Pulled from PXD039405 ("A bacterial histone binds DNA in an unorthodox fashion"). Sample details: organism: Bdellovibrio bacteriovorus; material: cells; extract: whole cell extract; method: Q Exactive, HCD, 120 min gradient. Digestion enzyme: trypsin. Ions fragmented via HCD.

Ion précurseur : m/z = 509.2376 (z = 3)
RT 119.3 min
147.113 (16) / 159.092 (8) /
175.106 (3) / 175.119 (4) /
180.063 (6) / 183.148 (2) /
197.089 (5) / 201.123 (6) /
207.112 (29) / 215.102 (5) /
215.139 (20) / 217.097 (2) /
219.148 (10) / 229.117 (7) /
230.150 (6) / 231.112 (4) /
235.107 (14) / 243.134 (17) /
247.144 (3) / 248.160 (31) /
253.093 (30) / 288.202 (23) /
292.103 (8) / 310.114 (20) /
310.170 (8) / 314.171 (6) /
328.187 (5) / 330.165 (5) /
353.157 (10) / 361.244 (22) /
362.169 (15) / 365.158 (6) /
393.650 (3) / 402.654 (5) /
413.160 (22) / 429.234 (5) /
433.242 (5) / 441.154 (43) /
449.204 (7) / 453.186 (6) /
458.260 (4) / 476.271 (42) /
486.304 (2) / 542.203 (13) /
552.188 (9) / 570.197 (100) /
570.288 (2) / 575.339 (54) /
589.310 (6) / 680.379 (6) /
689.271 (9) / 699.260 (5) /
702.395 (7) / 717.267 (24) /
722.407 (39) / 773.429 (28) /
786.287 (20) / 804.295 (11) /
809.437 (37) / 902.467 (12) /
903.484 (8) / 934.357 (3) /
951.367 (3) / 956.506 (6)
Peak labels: {"y1 +K": 147.113, "y2 +T": 248.160, "y3 +L": 361.244, "y4 +D": 476.271, "y5 +V": 575.339, "y6 +F": 722.407, "y7 +S": 809.437, "y8 +F": 956.506, "b2 +HD": 253.093, "b3 +G": 310.114, "b4 +M": 441.154, "b5 +E": 570.197, "b6 +F": 717.267, "b7 +S": 804.295, "b7^2+": 402.654, "b8 +F": 951.367, "y2-H2O": 230.150, "y4-H2O": 458.260, "b3-H2O": 292.103, "b5-H2O": 552.188, "b6-H2O": 699.260, "b7-H2O": 786.287, "b7-H2O^2+": 393.650, "a4": 413.160, "a5": 542.203, "a6": 689.271, "internal-DL-CO": 201.123, "internal-FS-CO": 207.112, "internal-VD": 215.102, "internal-LT": 215.139, "internal-FS-H2O": 217.097, "internal-FV-CO": 219.148, "internal-DL": 229.117, "internal-FS": 235.107, "internal-FV": 247.144, "internal-VDL": 328.187, "internal-DLT": 330.165, "internal-FVD": 362.169, "internal-VDLT": 429.234, "internal-SFVD": 449.204}
Top hit: HDGMEFSFVDLTK - confident
Modifications: none
Monoisotopic mass: 1524.6919 Da
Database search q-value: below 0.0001
Measured neutral mass: 1524.691 Da
Order not shown by the fragments: H1-D2